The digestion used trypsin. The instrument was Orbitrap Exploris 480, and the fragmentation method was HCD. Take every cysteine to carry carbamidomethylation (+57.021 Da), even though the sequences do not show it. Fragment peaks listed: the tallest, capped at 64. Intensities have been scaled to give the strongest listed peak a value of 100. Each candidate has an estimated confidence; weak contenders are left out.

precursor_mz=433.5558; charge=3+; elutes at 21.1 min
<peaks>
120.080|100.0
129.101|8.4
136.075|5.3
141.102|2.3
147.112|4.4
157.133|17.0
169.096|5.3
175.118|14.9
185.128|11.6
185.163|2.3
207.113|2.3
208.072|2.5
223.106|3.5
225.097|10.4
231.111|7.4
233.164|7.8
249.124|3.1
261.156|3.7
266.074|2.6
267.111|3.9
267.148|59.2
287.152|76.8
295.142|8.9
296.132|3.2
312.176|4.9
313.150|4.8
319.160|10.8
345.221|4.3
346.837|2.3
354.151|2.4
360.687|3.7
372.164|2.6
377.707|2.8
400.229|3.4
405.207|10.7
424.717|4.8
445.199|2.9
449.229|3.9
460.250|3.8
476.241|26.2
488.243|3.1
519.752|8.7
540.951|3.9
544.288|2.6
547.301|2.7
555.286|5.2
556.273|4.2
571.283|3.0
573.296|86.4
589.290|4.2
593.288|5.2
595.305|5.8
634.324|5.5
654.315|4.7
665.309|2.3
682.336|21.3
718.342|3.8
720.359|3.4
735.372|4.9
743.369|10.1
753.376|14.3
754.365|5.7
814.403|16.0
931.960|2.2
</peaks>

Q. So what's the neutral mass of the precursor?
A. 1297.646 Da [(m/z − 1.00728) × 3].

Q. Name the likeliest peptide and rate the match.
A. IFSHAFFHHR
Match confidence: 99%

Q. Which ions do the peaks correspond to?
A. 120.080 -> immonium F | 175.118 -> y1 | 233.164 -> a2 | 261.156 -> b2 | 296.132 -> int(SHA) | 312.176 -> y2 | 346.837 -> y8+++ | 354.151 -> int(FSH-H2O) | 372.164 -> int(FSH) | 449.229 -> y3 | 476.241 -> y7++ | 519.752 -> y8++ | 593.288 -> y9++ | 743.369 -> y5 | 814.403 -> y6